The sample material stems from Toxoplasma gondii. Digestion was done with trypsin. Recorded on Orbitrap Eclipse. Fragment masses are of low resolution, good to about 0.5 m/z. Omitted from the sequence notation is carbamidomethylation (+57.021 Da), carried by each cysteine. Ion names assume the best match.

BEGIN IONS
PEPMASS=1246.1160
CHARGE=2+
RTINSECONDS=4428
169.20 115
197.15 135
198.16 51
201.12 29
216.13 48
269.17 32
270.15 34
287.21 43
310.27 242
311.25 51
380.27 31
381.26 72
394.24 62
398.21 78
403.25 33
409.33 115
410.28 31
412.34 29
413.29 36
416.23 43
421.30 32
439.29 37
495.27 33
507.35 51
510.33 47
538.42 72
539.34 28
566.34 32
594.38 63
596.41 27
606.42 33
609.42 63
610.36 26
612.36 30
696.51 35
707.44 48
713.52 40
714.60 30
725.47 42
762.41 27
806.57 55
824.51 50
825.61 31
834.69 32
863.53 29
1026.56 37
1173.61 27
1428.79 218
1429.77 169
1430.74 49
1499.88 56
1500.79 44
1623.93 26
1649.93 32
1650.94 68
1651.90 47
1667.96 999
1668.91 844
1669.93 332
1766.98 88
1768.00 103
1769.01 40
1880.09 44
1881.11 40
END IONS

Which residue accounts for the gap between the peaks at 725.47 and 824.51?
The two peaks differ by 99.04; this matches valine (V), residue mass 99.07.

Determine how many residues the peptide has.
Number of residues: 25.

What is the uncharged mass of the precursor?
It is 2490.217 Da, since (m/z − 1.00728) × 2 gives that value.

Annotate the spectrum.
y4 403.25, y8 762.41, y9 863.53, y10 1026.56, y11 1173.61, y14 1428.79, y15 1499.88, y17 1667.96, y17^2 834.69, y18 1766.98, y19 1880.09, b2 201.12, b4 416.23, b6 612.36, b7 725.47, b8 824.51, y17-H2O 1649.93, y17-NH3 1650.94, b3-H2O 270.15, b4-H2O 398.21, b5-H2O 495.27, b6-H2O 594.38, b7-H2O 707.44, b8-H2O 806.57, b8+i 825.61, y14+i 1429.77, y15+i 1500.79, y17-NH3+i 1651.90, y17+i 1668.91, y18+i 1768.00, y19+i 1881.11

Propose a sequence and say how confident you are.
- EASQPVLVPAAPSAFYTSGNTGGNR - very strong

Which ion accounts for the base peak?
The m/z 1667.96 peak is y17, meaning the last 17 residues (PAAPSAFYTSGNTGGNR), charge 1+.

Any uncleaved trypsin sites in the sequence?
Zero missed sites.

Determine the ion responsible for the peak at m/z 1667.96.
The peak at m/z 1667.96 belongs to y17, i.e. the last 17 residues (PAAPSAFYTSGNTGGNR), charge 1+.

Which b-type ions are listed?
b2, b4, b6, b7 and b8.